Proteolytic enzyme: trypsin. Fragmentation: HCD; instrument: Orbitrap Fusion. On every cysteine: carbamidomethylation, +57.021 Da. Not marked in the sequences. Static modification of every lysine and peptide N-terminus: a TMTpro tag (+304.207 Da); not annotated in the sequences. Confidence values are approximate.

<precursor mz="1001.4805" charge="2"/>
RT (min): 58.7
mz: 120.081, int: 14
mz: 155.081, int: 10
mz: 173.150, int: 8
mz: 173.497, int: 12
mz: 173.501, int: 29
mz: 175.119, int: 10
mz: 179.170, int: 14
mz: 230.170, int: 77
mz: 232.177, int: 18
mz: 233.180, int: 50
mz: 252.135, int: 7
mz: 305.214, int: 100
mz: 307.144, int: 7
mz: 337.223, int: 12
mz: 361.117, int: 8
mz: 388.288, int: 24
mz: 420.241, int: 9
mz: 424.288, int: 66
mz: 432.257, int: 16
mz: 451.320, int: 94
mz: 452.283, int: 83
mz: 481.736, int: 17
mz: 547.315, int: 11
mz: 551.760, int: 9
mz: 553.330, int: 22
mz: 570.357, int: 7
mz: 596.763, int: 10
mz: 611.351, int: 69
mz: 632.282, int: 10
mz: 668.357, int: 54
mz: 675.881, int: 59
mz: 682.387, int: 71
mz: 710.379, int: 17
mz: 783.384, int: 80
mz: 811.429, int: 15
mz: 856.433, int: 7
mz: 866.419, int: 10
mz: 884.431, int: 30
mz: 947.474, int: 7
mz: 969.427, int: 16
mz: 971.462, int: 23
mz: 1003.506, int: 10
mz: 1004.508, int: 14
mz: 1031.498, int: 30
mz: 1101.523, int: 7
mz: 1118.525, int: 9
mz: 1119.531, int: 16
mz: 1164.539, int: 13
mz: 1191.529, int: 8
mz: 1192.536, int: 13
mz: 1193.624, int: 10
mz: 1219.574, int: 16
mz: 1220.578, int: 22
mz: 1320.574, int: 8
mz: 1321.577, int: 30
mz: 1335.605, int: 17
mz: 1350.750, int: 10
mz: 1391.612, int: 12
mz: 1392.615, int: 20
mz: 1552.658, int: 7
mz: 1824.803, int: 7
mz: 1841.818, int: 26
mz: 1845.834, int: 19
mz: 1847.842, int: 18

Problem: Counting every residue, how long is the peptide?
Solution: 11 residues in total.

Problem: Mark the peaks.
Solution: 120.08: imm F | 305.21: intact tag | 361.12: CEA internal | 424.29: a1+ | 451.32: y1+ | 452.28: b1+ | 553.33: b2+ | 611.35: y2+ | 668.36: b3+ | 682.39: y3+ | 783.38: b4+ | 811.43: y4+ | 856.43: a5+ | 866.42: b5-H2O+ | 884.43: b5+ | 971.46: y5+ | 1003.51: a6+ | 1031.50: b6+ | 1118.53: y6+ | 1191.53: b7+ | 1219.57: y7+ | 1220.58: y7+ iso1 | 1320.57: b8+ | 1391.61: b9+ | 1392.62: b9+ iso1

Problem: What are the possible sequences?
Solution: FTDDTFCEACK, 0.99

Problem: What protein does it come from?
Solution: Ras-related protein Rab-12 (Rab12, P35284), residues 61 to 71.

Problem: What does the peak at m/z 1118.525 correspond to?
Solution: Identity of m/z 1118.525: y6+ - the last 6 residues (FCEACK), charge 1+.